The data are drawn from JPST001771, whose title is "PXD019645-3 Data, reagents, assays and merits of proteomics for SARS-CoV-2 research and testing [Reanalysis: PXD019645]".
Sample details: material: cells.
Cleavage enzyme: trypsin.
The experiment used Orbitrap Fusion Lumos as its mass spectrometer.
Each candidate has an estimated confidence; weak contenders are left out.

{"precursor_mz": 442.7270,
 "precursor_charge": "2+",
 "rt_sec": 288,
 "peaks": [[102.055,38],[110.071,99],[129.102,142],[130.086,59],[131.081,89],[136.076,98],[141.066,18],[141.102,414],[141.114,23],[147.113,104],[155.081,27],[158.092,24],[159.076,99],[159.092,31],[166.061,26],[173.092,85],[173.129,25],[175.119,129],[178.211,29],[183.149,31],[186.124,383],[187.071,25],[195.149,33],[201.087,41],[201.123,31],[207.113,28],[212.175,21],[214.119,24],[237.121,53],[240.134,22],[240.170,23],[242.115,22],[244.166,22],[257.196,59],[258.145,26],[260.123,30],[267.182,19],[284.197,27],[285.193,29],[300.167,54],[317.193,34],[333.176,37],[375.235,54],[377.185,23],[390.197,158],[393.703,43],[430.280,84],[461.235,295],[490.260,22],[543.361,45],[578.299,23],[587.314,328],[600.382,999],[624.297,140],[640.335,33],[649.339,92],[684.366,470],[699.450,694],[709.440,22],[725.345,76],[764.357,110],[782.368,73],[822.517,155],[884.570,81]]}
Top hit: AEPPDSLR
ID confidence: confident, 98%
PTMs: none; Error: -0.6 ppm; Intensity explained: 19%; Backbone bonds with an ion: 5 of 7; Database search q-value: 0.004; Measured neutral mass: 883.439 Da
Fragment annotation:
y1 +R	175.119
y3 +SL	375.235
y4 +D	490.260
y5 +P	587.314
y6 +P	684.366
b2 +AE	201.087
y1-NH3	158.092
y4-NH3²⁺	237.121
b4-H2O	377.185
a2	173.092
E immonium	102.055